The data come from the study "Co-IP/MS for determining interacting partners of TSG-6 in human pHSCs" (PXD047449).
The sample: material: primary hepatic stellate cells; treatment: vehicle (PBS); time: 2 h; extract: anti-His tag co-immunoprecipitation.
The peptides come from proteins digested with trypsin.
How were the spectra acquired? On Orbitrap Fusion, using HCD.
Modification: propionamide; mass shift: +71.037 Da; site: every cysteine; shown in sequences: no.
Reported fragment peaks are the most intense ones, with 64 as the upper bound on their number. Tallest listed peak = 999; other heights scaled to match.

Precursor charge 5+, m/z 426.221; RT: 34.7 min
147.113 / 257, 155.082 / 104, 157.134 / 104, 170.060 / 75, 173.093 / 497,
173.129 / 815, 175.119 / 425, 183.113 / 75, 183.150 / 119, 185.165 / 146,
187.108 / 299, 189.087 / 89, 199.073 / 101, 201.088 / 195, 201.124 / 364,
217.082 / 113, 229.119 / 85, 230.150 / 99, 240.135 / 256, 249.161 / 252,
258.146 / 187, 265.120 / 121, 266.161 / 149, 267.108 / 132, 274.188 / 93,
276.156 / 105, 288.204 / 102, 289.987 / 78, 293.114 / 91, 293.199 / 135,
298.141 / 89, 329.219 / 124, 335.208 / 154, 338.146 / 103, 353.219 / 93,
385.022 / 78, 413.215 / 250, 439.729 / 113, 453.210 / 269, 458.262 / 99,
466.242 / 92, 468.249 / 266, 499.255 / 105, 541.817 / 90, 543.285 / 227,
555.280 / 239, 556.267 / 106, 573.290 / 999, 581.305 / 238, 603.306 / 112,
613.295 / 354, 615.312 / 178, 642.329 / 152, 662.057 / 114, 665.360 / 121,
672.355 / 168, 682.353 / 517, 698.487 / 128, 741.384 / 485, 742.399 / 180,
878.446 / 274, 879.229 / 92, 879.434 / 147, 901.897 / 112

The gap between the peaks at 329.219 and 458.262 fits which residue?
A difference of 129.043 is observed; it matches glutamate (E), residue mass 129.043.

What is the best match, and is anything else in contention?
KSLEDVTAEYIHKAEHEK, 99%

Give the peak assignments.
147.113 is y1, 276.156 is y2, 413.215 is y3, 613.295 is y5, 741.384 is y6, 878.446 is y7, 439.729 is y7^2, 642.329 is y10^2, 329.219 is b3, 458.262 is b4, 573.290 is b5, 672.355 is b6, 258.146 is y2-H2O, 555.280 is b5-H2O, 556.267 is b5-NH3, 338.146 is AEH internal, 466.242 is HKAE internal